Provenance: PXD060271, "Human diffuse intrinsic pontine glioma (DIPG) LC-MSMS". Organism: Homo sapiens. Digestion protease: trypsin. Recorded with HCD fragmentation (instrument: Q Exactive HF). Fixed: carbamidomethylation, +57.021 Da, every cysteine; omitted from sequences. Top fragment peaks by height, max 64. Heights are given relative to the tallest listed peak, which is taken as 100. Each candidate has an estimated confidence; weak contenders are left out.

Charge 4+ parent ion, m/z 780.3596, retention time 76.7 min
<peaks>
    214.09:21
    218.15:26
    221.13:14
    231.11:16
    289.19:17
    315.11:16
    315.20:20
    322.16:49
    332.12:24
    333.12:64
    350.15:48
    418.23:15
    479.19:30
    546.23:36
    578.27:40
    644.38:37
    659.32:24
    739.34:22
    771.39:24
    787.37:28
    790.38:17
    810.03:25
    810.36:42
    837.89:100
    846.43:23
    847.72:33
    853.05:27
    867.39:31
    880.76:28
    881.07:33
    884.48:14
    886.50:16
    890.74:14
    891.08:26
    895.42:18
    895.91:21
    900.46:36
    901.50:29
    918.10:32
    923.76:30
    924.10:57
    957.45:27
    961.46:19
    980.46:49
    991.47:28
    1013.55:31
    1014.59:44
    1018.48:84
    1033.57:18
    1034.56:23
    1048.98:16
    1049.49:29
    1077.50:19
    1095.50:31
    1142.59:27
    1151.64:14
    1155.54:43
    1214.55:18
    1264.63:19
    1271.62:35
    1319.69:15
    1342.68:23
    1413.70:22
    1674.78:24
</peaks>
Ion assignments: 644.38 (y(5)); 846.43 (y(7)); 961.46 (y(8)); 1018.48 (y(9)); 1155.54 (y(10)); 1674.78 (y(15)); 837.89 (y(15)(2+)); 895.42 (y(16)(2+)); 980.46 (y(18)(2+)); 1048.98 (y(19)(2+)); 1214.55 (y(22)(2+)); 810.03 (y(22)(3+)); 847.72 (y(23)(3+)); 880.76 (y(24)(3+)); 923.76 (y(25)(3+)); 350.15 (b(2)); 479.19 (b(3)); 578.27 (b(4)); 322.16 (a(2)); 810.36 (y(22)(3+) iso1); 924.10 (y(25)(3+) iso1); 1049.49 (y(19)(2+) iso1)
Match: FW(ox)EVISDEHGIDPTGTYHGDSDLQLDR
Conf.: 75%
Other possibilities: anything else (confidence 25%)
Observed mass: 3117.409 Da